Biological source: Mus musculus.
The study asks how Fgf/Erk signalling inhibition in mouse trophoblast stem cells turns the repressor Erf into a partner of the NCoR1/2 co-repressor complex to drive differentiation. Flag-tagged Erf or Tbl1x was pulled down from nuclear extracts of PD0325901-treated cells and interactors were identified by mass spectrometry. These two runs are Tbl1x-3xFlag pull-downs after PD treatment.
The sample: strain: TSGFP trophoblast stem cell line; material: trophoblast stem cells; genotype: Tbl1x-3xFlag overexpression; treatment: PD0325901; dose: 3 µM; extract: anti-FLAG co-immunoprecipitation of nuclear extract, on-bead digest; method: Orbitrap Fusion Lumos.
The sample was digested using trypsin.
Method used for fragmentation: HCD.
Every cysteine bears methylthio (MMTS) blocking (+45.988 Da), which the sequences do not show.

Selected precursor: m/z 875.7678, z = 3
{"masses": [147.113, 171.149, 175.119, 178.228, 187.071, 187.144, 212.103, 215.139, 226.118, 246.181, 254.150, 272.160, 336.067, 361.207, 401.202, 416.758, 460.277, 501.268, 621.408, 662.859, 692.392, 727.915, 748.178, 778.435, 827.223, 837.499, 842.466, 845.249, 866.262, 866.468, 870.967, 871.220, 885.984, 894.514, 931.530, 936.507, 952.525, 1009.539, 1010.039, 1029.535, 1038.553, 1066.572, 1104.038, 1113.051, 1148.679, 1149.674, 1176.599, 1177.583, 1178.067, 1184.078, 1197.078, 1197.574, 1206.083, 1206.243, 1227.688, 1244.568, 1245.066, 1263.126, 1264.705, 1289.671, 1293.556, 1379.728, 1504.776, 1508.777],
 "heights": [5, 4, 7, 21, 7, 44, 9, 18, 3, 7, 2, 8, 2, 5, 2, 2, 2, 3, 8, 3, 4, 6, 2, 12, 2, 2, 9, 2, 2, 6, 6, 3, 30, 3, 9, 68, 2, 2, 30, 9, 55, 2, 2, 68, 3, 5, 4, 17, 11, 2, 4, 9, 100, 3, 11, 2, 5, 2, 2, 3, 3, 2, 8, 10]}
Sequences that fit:
  TLGECGFTSQTARPQAPATVGLAFR, 99%
PTMs: only the fixed ones | Elemental formula: C113H181N33O35S2 | Monoisotopic mass: 2624.2839 Da | Explained intensity: 72% | Backbone bonds with an ion: 14 of 24 | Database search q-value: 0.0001 | Source protein: Elongin-B (Elob, P62869)
Explained peaks: y1 (175.119); int(GE) (187.071); a2 (187.144); b2 (215.139); int(PQ) (226.118); b3-H2O (254.150); b3 (272.160); int(GEC) (336.067); b4 (401.202); y13^2 (692.392); y14^2 (727.915); y15^2 (778.435); y16^2 (842.466); y17^2 (885.984); y9 (931.530); y18^2 (936.507); y19^2 (1010.039); y20^2 (1038.553); y21-H2O^2 (1104.038); y21^2 (1113.051); y23-H2O^2 (1197.078); y23-NH3^2 (1197.574); y23^2 (1206.083); y12 (1227.688)